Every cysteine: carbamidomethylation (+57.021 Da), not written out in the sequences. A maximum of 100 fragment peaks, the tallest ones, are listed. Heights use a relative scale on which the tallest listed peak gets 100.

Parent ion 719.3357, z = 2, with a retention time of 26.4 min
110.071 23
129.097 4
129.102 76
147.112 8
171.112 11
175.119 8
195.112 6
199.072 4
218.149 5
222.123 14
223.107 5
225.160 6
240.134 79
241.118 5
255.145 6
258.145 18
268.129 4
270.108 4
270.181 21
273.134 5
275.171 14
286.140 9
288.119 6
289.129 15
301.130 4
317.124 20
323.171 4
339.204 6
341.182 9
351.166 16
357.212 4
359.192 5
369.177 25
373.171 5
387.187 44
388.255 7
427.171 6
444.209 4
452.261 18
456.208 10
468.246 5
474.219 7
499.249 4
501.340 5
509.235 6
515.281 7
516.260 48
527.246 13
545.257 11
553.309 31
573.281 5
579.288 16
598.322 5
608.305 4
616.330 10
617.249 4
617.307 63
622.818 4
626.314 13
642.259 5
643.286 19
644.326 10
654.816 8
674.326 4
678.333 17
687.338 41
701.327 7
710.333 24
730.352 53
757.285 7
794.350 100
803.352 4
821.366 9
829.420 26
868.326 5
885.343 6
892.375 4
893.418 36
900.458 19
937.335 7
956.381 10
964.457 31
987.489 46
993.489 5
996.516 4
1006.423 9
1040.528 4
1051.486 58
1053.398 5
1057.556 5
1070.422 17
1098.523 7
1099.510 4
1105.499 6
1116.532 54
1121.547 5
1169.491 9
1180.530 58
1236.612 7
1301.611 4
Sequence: H(ox)YQTM(ox)EDLLGAK 0.35
Precursor neutral mass: 1436.657 Da
Annotation:
147.112  y1
218.149  y2
275.171  y3
388.255  y4
501.340  y5
993.489  y9
1121.547  y10
317.124  b2
937.335  b7
129.102  y1-H2O
258.145  y3-NH3
1057.556  y10-CH4SO
427.171  b3-H2O
1099.510  b9-CH4SO
289.129  a2
687.338  p-CH4SO²⁺
710.333  p-H2O²⁺
110.071  H immonium

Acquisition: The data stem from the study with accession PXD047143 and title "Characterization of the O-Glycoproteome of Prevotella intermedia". Organism(s): Prevotella intermedia ATCC 25611 = DSM 20706. Experimental condition: strain: ATCC 25611. The protease here was trypsin. Analysis was carried out on Orbitrap Fusion Lumos.